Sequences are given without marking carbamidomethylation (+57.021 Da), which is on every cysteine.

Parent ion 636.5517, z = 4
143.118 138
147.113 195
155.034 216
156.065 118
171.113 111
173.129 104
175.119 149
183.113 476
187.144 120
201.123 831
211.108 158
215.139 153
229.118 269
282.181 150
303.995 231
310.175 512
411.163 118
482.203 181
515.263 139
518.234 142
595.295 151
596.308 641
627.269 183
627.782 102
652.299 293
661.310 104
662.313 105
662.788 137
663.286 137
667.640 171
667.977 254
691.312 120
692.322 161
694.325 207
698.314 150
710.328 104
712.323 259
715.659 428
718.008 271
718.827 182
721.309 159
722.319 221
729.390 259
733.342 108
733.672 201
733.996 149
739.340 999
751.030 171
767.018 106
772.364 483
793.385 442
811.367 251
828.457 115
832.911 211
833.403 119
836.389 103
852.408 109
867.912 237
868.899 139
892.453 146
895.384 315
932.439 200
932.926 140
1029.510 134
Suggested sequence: EVVAGSHELGQDYEHVTM(+15.99)LQER (99%)
Modified residues: oxidation on M18
Chemical formula: C107H167N31O39S
Monoisotopic mass: 2542.1758 Da
Mass error: +0.7 ppm
Share of listed intensity explained: 50%
Backbone bonds with an ion: 13 of 21
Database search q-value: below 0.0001
Order not shown by the fragments: E1-V2, G5-S6, G10-Q11, Y13-E14, T17-E21
Ions assigned: int(VA-CO) (143.118) | int(VA) (171.113) | y(1) (175.119) | a(2) (201.123) | b(2)-H2O (211.108) | b(2) (229.118) | b(3)-H2O (310.175) | int(GSHE) (411.163) | y(8)^2 (515.263) | y(10)-H2O^2 (652.299) | y(10)^2 (661.310) | y(16)^3 (667.640) | y(16)^3 iso1 (667.977) | y(18)^3 (715.659) | y(11)^2 (718.827) | y(6)-CH4SO (729.390) | y(19)^3 (739.340) | y(20)^3 (772.364) | y(6) (793.385) | y(13)^2 (811.367) | y(7)-CH4SO (828.457) | y(14)^2 (867.912) | y(7) (892.453) | y(15)^2 (932.439) | y(8) (1029.510)

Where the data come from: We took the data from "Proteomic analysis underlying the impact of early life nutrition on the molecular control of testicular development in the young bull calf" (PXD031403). Sample from Bos taurus. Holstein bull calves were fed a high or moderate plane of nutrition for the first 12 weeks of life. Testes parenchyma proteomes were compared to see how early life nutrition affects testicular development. Sample details: material: testes parenchyma. For digestion, trypsin was used. Recorded with HCD fragmentation (instrument: Q Exactive).